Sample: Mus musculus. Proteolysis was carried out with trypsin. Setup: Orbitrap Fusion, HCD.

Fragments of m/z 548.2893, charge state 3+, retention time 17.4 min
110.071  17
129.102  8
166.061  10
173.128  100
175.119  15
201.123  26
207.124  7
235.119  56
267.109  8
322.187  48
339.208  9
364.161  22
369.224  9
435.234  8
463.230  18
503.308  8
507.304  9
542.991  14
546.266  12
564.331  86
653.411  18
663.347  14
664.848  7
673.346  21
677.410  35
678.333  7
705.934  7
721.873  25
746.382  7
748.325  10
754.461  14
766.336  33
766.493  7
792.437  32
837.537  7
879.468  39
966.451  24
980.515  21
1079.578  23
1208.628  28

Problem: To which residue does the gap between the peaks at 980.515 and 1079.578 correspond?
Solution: The spacing comes out at 99.063. That corresponds to valine (V), residue mass 99.068.

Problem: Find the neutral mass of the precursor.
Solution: 1641.846 Da, where the mass equals 3 times (m/z − 1.00728).

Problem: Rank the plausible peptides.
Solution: SLPHEVTSDIK(gg)FR
Match probability: 0.99

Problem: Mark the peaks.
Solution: 110.071: immonium H | 173.128: a2 | 175.119: y1 | 201.123: b2 | 207.124: internal-PH-CO | 235.119: internal-PH | 267.109: internal-HE | 322.187: y2 | 339.208: y4^2 | 364.161: internal-PHE | 435.234: b4 | 463.230: internal-PHEV | 546.266: b5-H2O | 564.331: y3 | 663.347: b6 | 673.346: y10^2 | 677.410: y4 | 721.873: y11^2 | 746.382: b7-H2O | 792.437: y5 | 879.468: y6 | 966.451: b9 | 980.515: y7 | 1079.578: y8 | 1208.628: y9